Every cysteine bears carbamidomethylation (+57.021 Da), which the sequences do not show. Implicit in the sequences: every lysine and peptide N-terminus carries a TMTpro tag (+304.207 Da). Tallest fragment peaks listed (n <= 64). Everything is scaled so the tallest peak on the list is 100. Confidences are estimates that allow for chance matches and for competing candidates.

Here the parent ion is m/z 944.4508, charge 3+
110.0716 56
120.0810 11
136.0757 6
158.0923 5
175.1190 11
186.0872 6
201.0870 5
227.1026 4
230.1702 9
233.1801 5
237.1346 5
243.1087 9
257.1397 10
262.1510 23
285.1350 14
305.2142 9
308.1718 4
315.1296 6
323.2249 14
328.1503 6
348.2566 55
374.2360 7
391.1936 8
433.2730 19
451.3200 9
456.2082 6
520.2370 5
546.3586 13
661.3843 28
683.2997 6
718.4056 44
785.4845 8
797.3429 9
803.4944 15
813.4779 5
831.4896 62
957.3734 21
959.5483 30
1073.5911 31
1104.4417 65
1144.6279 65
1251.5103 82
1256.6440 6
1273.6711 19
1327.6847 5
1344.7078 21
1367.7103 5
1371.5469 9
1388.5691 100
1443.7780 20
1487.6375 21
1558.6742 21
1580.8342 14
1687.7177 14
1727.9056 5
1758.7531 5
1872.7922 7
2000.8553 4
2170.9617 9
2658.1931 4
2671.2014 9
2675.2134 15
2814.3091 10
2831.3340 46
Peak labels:
175.1190  y1
262.1510  y2
391.1936  y3
520.2370  y4
683.2997  y5
797.3429  y6
957.3734  y7
1104.4417  y8
1251.5103  y9
1388.5691  y10
1487.6375  y11
1558.6742  y12
1687.7177  y13
1758.7531  y14
1872.7922  y15
2000.8553  y16
2170.9617  y18
433.2730  b1
546.3586  b2
661.3843  b3
718.4056  b4
831.4896  b5
959.5483  b6
1073.5911  b7
1144.6279  b8
1273.6711  b9
1344.7078  b10
1443.7780  b11
1580.8342  b12
1727.9056  b13
158.0923  y1-NH3
1371.5469  y10-NH3
813.4779  b5-H2O
1256.6440  b9-NH3
1327.6847  b10-NH3
803.4944  a5
2831.3340  p
186.0872  internal NA
201.0870  internal AE
237.1346  internal VH
243.1087  internal QN
257.1397  internal HF-CO
285.1350  internal HF
308.1718  internal AVH
315.1296  internal NAE
110.0716  imm(H)
120.0810  imm(F)
136.0757  imm(Y)
305.2142  tag ion
Plausible peptides:
- QLN(deam)GIQNAEAVHFFCNYEESR, near certain
Mods: deamidation on N3
Molecular formula: C117[13C]7H184N32[15N]2O40S
Cleavages seen: 20 of 20
Observed mass: 2830.331 Da

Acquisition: Sample organism: Python bivittatus. Sample details: material: heart ventricle tissue; mixed: pooled feeding timepoints (TMT multiplex). Proteolysis: trypsin. Instrument: Q Exactive HF-X. The peak lists were processed by MaxQuant, which moves fragments of known charge to their 1+ m/z.